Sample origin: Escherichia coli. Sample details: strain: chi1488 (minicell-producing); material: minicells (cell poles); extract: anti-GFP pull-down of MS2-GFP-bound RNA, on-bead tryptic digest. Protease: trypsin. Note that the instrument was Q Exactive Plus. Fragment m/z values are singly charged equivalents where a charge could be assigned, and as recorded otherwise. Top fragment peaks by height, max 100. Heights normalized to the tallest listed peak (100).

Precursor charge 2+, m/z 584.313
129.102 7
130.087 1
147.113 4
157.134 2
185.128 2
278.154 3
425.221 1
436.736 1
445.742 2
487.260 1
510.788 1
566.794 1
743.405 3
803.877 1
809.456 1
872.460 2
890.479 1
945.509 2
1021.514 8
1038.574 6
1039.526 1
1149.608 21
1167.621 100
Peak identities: y1 +K 147.113, y2 +M 278.154, y3 +F 425.221, y8 1038.574, b6 743.405, b7 +F 890.479, b7(2+) 445.742, b8 +M 1021.514, y1-H2O 129.102, y1-NH3 130.087, y8-H2O(2+) 510.788, b7-H2O 872.460, b7-H2O(2+) 436.736, p 1167.621
Best hit: ELRSEKFMK (confidence 0.99)
Backbone bonds with an ion: 4 of 8 | Protein: Large ribosomal subunit protein uL14 (rplN, P0ADY5) | Residues: 106-114 | Organism: Escherichia coli | Order not shown by the fragments: L2-K6